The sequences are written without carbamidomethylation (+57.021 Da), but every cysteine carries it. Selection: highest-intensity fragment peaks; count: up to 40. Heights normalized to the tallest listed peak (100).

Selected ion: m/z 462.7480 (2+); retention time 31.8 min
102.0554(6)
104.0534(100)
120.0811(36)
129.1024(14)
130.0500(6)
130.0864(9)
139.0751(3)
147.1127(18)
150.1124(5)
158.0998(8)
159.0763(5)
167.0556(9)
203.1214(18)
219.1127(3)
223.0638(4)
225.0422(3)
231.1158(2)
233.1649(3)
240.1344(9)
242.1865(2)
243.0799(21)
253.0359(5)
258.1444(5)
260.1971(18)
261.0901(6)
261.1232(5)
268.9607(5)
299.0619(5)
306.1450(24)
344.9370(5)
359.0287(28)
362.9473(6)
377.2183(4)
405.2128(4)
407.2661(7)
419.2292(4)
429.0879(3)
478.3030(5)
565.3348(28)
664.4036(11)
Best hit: [Acetyl]-SMVSAFLK
Match probability: 0.99
Lower-ranked matches: n/a
Molecular formula: C42H69N9O12S
Theoretical neutral mass: 923.4786 Da
Mass error: +3.0 ppm
Share of listed intensity explained: 78%
Backbone bonds with an ion: 7 of 7
Protein match: Annexin A1 (ANXA1, Q8HZM6)
Location: 2-9
Species: Equus caballus
Measured neutral mass: 923.481 Da
Order not fixed by the main ion series: none
Identified fragments:
mz,ion
102.0554,a1
104.0534,imm(M)
120.0811,imm(F)
129.1024,y1-H2O
130.0500,b1
130.0864,y1-NH3
147.1127,y1
159.0763,internal-SA
203.1214,internal-MV-CO
219.1127,internal-AF
231.1158,internal-MV
240.1344,internal-VSA-H2O
242.1865,y2-H2O
243.0799,b2-H2O
258.1444,internal-VSA
260.1971,y2
261.0901,b2
306.1450,internal-SAF
405.2128,internal-VSAF
407.2661,y3
419.2292,internal-SAFL
478.3030,y4
565.3348,y5
664.4036,y6

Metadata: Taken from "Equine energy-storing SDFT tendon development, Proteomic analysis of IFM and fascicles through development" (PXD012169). Source organism: Equus caballus. The sample: material: superficial digital flexor tendon interfascicular matrix; time: foetus (6-9 months gestation). Proteolysis was carried out with trypsin. Measurements were performed with Q Exactive as the instrument.